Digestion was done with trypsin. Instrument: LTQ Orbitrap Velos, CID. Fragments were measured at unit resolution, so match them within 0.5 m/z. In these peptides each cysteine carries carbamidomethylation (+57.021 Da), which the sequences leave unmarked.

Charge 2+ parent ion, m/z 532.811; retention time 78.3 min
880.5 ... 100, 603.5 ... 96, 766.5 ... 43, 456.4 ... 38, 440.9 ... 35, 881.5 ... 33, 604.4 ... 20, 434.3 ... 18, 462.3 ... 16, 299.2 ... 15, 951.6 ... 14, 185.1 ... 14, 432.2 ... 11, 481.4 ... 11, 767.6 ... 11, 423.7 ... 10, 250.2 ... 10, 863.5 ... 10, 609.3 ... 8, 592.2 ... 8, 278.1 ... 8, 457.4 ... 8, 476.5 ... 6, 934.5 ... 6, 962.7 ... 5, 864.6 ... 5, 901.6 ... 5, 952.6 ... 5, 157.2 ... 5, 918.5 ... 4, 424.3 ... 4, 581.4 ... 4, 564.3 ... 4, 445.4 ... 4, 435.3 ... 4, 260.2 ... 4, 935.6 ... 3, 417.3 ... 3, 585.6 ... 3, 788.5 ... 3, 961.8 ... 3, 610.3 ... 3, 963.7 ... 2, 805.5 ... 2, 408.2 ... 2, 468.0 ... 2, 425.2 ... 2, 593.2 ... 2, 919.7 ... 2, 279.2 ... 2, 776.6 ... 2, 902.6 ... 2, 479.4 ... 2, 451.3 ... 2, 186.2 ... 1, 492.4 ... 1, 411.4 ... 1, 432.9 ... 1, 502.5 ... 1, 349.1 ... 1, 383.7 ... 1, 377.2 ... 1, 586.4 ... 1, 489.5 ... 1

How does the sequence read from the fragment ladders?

With m/z 532.811 and charge 2+, the precursor has a neutral mass of 1063.607 Da.

Here is the y series, read from the C-terminus and starting from water plus a proton (19.018):
y2 260.2: +241.2 = a gap (could be K/Q + L/I, in either order)
y4 456.4: +196.2 = a gap (could be P + V, in either order)
y5 603.5: +147.1 = F
y6 766.5: +163.0 = Y
y7 880.5: +114.0 = N
y8 951.6: +71.1 = A
Going from the last y ion to the whole peptide (MH+): 113.0 = L/I

b series from the N-terminal end, starting value H+ (1.007):
b2 185.1: +184.1 = a gap (could be A + L/I, or P + S, in either order)
b3 299.2: +114.1 = N
b4 462.3: +163.1 = Y
b5 609.3: +147.0 = F
b7 805.5: +196.2 = a gap (could be P + V, in either order)
b8 918.5: +113.0 = L/I
The gap from the last b ion to the whole peptide (MH+, less water) is 128.1, which corresponds to K/Q

These singly charged ions give only part of the sequence: LANYF[gap 196.2]L(K/Q). Each L may be isoleucine.

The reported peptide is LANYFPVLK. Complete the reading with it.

Gap 196.2 -> PV (196.121)
Total: 1063.607 Da calculated, 1063.607 Da from the precursor.

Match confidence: 99%
Peaks accounted for: a2 157.2, b2 185.1, y2 260.2, b3 299.2, a4 434.3, y7^2 440.9, b4-17 445.4, y4 456.4, y4+i 457.4, b4 462.3, y8^2 476.5, a5 581.4, b5-17 592.2, b5-17+i 593.2, y5 603.5, y5+i 604.4, b5 609.3, b5+i 610.3, y6 766.5, y6+i 767.6, b7-17 788.5, b7 805.5, y7-17 863.5, y7-17+i 864.6, y7 880.5, y7+i 881.5, b8-17 901.6, b8-17+i 902.6, b8 918.5, b8+i 919.7, y8-17 934.5, y8-17+i 935.6, y8 951.6, y8+i 952.6